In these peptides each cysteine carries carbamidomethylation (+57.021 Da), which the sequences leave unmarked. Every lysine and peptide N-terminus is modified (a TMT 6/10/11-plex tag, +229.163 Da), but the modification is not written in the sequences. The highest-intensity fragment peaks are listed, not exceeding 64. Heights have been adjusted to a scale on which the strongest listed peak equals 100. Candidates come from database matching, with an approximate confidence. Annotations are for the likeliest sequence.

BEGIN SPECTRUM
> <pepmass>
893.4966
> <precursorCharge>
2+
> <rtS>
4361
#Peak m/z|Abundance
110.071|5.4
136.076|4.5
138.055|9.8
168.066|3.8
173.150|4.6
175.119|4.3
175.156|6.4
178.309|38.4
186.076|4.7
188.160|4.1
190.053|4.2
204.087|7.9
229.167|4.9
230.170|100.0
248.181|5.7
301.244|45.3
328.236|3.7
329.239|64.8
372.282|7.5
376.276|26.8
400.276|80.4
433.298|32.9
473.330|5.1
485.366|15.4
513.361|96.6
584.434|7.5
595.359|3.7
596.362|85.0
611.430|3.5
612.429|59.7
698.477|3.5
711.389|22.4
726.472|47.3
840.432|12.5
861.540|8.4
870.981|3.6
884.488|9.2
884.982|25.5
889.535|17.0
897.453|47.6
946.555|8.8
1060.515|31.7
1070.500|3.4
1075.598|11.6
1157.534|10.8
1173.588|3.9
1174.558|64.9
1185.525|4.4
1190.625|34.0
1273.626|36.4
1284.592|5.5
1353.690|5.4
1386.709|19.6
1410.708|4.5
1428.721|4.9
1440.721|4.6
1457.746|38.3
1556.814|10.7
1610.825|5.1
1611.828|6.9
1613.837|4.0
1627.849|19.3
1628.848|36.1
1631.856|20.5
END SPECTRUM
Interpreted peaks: 376.276 y1 +K, 433.298 y2 +G, 596.362 y3 +Y, 711.389 y4 +D, 840.432 y5 +E, 897.453 y6 +G, 1060.515 y7 +Y, 1174.558 y8 +N, 1273.626 y9 +V, 1386.709 y10 +L, 1457.746 y11 +A, 329.239 b1 +V, 400.276 b2 +A, 513.361 b3 +L, 612.429 b4 +V, 726.472 b5 +N, 889.535 b6 +Y, 946.555 b7 +G, 1075.598 b8 +E, 1190.625 b9 +D, 1353.690 b10 +Y, 1410.708 b11 +G, 1157.534 y8-17, 1440.721 y11-17, 301.244 a1, 372.282 a2, 485.366 a3, 584.434 a4, 698.477 a5, 861.540 a6, 884.488 prec-18^2, 884.982 prec-17^2, 136.076 Imm-Y, 230.170 intact tag
Peptide: VALVNYGEDYGK [very strong, 99%]
Modified residues: only the fixed ones
Monoisotopic mass: 1784.9714 Da
Intensity explained: 81%
Cleavages seen: 11 of 11
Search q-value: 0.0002
Source protein: Large ribosomal subunit protein eL14z (RPL14A, Q9SIM4)
Residues: 12-23
Organism: Arabidopsis thaliana
Observed mass: 1784.979 Da
Stretches of unproven order: none

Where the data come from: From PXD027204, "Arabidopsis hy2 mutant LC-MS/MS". Material from Arabidopsis thaliana was analysed. Seedlings lysed in urea/SDS buffer, FASP digestion, TMT6 labelling, offline pre-fractionation on Ultimate 3000, nano-LC-MS/MS on Orbitrap Fusion Lumos with EASY-nLC; Proteome Discoverer 2.1 and Scaffold Q+. Digestion of the proteins employed trypsin. Fragmentation by HCD; spectra measured on Orbitrap Fusion Lumos.